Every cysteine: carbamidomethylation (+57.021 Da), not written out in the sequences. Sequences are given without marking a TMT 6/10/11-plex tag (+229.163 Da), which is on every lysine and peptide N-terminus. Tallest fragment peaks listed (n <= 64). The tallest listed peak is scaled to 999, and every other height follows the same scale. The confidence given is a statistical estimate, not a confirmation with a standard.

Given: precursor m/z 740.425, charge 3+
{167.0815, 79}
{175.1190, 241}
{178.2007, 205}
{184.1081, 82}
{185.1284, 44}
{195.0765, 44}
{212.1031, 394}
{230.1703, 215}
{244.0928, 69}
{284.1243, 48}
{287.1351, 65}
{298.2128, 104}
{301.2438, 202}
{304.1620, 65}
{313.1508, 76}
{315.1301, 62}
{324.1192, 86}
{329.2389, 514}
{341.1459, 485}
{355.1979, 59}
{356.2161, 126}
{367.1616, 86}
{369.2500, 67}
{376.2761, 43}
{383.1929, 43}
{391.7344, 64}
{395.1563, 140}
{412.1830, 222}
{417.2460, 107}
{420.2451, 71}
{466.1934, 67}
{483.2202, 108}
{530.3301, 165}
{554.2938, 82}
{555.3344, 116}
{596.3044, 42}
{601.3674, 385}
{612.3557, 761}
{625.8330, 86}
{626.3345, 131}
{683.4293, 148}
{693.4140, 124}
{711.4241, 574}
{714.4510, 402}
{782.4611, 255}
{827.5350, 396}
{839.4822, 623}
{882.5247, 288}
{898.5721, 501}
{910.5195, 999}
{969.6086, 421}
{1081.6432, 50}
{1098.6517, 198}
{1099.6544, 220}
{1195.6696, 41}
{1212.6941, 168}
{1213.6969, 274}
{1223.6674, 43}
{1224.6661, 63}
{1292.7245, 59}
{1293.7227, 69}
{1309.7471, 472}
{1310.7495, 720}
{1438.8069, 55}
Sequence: VPEGVAGAPNEAALLALIER (confidence 99%)
Mods: only the fixed ones
Elemental formula: C96[13C]4H168N25[15N]O30
Calculated mass: 2218.2524 Da
Intensity explained: 86%
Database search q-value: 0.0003
Measured neutral mass: 2218.253 Da
Stretches of unproven order: P2-E3
Identified fragments: y1 175.1190; internal PN-CO 184.1081; internal AL 185.1284; internal PN 212.1031; cleaved tag 230.1703; internal NE 244.0928; internal PEG 284.1243; y2-NH3 287.1351; internal ALL 298.2128; a1 301.2438; y2 304.1620; internal NEA 315.1301; b1 329.2389; internal PNE 341.1459; internal LIE 356.2161; internal AALL 369.2500; internal PEGV 383.1929; internal APNE 412.1830; y3 417.2460; internal PNEAA 483.2202; y4 530.3301; b3 555.3344; internal PNEAAL 596.3044; y5 601.3674; b4 612.3557; a5 683.4293; b5-H2O 693.4140; b5 711.4241; y6 714.4510; b6 782.4611; y7 827.5350; b7 839.4822; a8 882.5247; y8 898.5721; b8 910.5195; y9 969.6086; y10 1098.6517; y10 iso1 1099.6544; y11-NH3 1195.6696; y11 1212.6941; y12-NH3 1292.7245; y12-NH3 iso1 1293.7227; y12 1309.7471; y12 iso1 1310.7495

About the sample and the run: The sample originates from Mus musculus. Sample details: run type: fraction series; material: liver; genotype: Hlcs floxed; time: 24 h fasted; tmt mix: eGFP-injected control and iCre-injected Hlcs liver knockout; fraction: 3. Protease: trypsin. Data were collected with HCD fragmentation on Orbitrap Fusion Lumos.